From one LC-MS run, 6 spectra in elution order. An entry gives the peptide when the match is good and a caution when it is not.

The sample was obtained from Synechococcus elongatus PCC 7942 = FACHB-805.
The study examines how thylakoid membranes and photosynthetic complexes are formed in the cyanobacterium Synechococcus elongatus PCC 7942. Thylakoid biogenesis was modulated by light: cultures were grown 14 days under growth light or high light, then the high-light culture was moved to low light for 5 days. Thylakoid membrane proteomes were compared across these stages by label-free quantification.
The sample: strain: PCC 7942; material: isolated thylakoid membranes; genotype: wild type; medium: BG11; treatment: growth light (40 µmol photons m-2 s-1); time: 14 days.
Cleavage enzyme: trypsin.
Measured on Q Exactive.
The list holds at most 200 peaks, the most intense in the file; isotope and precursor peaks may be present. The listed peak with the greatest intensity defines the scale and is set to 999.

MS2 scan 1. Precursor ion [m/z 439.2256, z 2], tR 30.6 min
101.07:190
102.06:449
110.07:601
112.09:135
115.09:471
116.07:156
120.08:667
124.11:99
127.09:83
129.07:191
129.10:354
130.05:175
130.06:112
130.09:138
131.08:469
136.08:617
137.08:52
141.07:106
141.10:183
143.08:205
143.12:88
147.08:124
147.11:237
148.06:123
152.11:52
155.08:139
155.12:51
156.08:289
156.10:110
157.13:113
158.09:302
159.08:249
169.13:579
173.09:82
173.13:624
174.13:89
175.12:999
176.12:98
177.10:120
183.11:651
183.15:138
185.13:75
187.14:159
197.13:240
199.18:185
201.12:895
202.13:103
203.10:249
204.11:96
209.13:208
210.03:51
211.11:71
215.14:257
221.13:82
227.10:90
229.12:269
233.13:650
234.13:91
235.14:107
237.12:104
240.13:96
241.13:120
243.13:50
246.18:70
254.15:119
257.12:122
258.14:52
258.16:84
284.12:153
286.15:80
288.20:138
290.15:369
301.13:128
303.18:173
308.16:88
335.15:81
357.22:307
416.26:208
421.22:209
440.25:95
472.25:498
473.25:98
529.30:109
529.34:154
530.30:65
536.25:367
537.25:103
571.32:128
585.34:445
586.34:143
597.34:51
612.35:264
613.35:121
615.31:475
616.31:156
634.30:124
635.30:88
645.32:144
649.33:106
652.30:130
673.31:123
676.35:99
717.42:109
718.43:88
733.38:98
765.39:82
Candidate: EVLDVM[Oxidation]R [0.60]
Fragment annotation: 175.12 is y1, 421.22 is y3, 536.25 is y4, 649.33 is y5, 229.12 is b2, 158.09 is y1-NH3, 258.16 is y2-CH4SO, 357.22 is y3-CH4SO, 472.25 is y4-CH4SO, 585.34 is y5-CH4SO, 211.11 is b2-H2O, 102.06 is a1, 201.12 is a2, 112.09 is immonium R-NH3, 176.12 is y1 M+1, 202.13 is a2 M+1, 473.25 is y4-CH4SO M+1, 537.25 is y4 M+1, 586.34 is y5-CH4SO M+1

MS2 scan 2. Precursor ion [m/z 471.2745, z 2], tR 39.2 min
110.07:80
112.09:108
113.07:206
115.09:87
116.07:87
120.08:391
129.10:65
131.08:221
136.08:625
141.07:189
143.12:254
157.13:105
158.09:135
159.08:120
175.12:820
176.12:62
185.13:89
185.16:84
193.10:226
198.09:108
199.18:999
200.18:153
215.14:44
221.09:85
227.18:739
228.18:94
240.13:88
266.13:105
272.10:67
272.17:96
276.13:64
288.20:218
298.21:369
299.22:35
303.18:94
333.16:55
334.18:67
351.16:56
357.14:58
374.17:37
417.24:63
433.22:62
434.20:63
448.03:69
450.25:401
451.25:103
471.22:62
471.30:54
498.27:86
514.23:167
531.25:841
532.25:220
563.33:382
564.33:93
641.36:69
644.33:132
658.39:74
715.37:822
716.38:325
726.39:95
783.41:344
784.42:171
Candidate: LIALPSGDR [0.90]
Modifications: none
Mass error: +0.3 ppm
Share of listed intensity explained: 52%
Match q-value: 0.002
Organism: Synechococcus elongatus
Fragment annotation: 175.12 is y1, 434.20 is y4, 531.25 is y5, 266.13 is y5^2, 644.33 is y6, 715.37 is y7, 227.18 is b2, 298.21 is b3, 158.09 is y1-NH3, 514.23 is y5-NH3, 199.18 is a2, 157.13 is int(IA-CO), 185.13 is int(IA), 357.14 is int(PSGD), 112.09 is immonium R-NH3, 176.12 is y1 M+1, 200.18 is a2 M+1, 228.18 is b2 M+1, 299.22 is b3 M+1, 532.25 is y5 M+1, 716.38 is y7 M+1
Another precursor seems to contribute: GTGYLFQR (2+, m/z 471.25): 159.08 is b2, 303.18 is y2, 450.25 is y3, 563.33 is y4, 726.39 is y5, 783.41 is y6

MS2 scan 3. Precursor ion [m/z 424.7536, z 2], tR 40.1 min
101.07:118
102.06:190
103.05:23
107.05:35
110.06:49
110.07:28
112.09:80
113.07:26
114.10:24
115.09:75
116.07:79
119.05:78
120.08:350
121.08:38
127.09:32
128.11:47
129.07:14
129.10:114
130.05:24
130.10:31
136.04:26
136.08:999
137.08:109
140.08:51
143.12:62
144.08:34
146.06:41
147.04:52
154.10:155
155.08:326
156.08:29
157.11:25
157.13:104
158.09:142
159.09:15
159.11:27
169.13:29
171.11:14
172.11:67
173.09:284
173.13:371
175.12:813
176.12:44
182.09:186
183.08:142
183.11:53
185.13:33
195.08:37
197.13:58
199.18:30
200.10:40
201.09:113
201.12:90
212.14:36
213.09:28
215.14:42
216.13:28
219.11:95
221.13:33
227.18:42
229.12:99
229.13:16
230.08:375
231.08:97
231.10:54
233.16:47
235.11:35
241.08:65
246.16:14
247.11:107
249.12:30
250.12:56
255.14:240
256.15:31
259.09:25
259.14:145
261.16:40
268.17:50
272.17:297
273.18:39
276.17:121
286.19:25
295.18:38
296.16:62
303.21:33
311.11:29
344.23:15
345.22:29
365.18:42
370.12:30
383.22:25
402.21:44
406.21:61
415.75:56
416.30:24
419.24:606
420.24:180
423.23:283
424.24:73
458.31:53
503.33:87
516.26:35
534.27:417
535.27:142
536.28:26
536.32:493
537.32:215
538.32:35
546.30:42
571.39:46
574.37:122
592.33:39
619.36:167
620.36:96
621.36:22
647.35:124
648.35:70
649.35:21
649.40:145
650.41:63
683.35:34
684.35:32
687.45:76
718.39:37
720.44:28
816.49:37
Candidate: QAILFTR [0.85]
Modifications: none
Mass error: +1.2 ppm
Share of listed intensity explained: 28%
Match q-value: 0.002
Organism: Synechococcus elongatus
Fragment annotation: 175.12 is y1, 276.17 is y2, 536.32 is y4, 649.40 is y5, 720.44 is y6, 200.10 is b2, 157.11 is y1-H2O, 158.09 is y1-NH3, 259.14 is y2-NH3, 406.21 is y3-NH3, 182.09 is b2-H2O, 183.08 is b2-NH3, 295.18 is b3-H2O, 296.16 is b3-NH3, 101.07 is a1, 172.11 is a2, 415.75 is precursor-H2O^2, 112.09 is immonium R-NH3, 120.08 is immonium F, 121.08 is immonium F M+1, 176.12 is y1 M+1, 537.32 is y4 M+1, 538.32 is y4 M+2, 650.41 is y5 M+1
Another precursor seems to contribute: TVEEELASLKR (3+, m/z 425.57): 201.12 is b2, 303.21 is y2, 416.30 is y3, 503.33 is y4, 574.37 is y5, 687.45 is y6, 816.49 is y7

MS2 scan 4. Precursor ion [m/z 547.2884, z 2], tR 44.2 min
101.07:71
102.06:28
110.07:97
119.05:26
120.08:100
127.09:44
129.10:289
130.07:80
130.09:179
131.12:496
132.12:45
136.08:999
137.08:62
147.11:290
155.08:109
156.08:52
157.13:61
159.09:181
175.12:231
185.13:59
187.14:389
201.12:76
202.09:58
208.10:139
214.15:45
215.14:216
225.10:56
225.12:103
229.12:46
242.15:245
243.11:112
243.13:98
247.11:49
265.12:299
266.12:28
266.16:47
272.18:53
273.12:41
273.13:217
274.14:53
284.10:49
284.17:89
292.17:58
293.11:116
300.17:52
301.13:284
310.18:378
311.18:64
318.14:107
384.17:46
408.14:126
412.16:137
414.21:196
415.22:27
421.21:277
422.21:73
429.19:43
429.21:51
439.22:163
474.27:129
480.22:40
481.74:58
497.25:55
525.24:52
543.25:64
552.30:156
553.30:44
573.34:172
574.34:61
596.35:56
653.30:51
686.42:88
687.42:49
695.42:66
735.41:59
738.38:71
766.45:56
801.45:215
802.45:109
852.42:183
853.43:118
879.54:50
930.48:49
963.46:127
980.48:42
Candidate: no peptide assigned

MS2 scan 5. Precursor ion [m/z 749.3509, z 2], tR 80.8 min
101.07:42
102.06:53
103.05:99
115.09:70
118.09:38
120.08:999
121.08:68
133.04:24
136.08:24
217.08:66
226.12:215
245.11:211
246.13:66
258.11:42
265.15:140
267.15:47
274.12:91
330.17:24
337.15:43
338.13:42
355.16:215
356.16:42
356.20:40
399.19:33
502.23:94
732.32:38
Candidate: no confident match

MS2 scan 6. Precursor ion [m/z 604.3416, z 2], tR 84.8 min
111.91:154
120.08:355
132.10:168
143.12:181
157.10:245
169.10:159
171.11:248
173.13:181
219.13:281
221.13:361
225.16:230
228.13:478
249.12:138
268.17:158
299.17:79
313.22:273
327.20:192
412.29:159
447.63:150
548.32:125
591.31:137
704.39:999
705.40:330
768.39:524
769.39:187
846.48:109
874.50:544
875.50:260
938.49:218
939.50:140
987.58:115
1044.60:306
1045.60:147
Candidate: unassigned